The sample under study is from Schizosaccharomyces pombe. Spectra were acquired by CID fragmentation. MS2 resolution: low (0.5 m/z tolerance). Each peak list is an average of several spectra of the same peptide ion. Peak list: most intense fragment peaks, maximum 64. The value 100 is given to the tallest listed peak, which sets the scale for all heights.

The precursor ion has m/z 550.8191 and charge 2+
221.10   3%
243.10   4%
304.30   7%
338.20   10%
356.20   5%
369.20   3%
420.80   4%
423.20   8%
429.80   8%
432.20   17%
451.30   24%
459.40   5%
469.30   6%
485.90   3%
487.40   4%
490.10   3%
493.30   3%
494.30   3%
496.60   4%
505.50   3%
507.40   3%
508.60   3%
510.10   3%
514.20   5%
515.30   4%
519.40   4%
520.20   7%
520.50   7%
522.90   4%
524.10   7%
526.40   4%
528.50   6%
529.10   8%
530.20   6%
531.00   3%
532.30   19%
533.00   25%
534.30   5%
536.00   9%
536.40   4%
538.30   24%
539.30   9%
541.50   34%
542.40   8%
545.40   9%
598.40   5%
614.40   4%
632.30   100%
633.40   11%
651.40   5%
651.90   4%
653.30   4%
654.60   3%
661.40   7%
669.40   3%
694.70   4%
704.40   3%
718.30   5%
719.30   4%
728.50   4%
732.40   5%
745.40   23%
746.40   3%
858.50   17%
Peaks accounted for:
- y2 +ER, 304.30
- y3 +Q, 432.20
- y4 +L, 545.40
- y5 +S, 632.30
- y6 +L, 745.40
- y7 +L, 858.50
- b2 +EI, 243.10
- b3 +L, 356.20
- b4 +L, 469.30
- b6 +SL, 669.40
- y5-H2O, 614.40
- b3-H2O, 338.20
- b4-H2O, 451.30
- b5-H2O, 538.30
- b6-H2O, 651.40
- prec-H2O++, 541.50
- b5-H2O iso1, 539.30
- y5 iso1, 633.40
- y6 iso1, 746.40
Leading candidate: EILLSLQER, secure, 99%
Mods: none; Elemental formula: C48H85N13O16; Monoisotopic mass: 1099.6237 Da; Share of listed intensity explained: 56%; Protein: UPF0400 protein C337.03 (SPBC337.03, O74814); Species: Schizosaccharomyces pombe; Stretches of unproven order: E1-I2, E8-R9